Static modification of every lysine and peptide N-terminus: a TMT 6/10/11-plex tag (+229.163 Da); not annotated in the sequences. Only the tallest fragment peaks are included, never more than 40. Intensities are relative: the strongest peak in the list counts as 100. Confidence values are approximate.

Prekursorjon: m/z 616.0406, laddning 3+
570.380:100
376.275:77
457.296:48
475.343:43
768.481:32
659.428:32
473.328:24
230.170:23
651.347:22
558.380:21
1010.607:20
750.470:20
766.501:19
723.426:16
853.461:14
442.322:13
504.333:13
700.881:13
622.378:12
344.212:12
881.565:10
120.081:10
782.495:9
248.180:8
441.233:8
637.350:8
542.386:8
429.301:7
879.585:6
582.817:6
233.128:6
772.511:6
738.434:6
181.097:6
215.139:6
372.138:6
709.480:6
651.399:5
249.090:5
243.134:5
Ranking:
#1 NLIPTIEITM[Oxidation]VK	very strong, 99%
Modified residues: oxidation on M10 | Theoretical neutral mass: 1845.1051 Da | Cleavages seen: 10 of 11 | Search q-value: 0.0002 | Species: Drosophila melanogaster | Precursor neutral mass: 1845.100 Da
Interpreted peaks: 215.139 is int. TI, 230.170 is whole tag, 243.134 is int. IE, 249.090 is int. TM[Oxidation], 344.212 is b1, 376.275 is y1, 429.301 is a2, 441.233 is int. PTIE, 457.296 is b2, 475.343 is y2, 542.386 is a3, 558.380 is y3-CH4SO, 570.380 is b3, 622.378 is y3, 659.428 is y4-CH4SO, 723.426 is y4, 750.470 is b5-H2O, 768.481 is b5, 772.511 is y5-CH4SO, 881.565 is b6, 1010.607 is b7

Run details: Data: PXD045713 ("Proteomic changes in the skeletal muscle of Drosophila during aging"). Taxonomy: Drosophila melanogaster. Experimental condition: run type: fraction series; strain: w1118; material: thorax (skeletal muscle), male; mixed conditions: age 1 week and 8 weeks; fraction: 10. Proteolytic enzyme: trypsin. Instrument and fragmentation method: Orbitrap Fusion, HCD.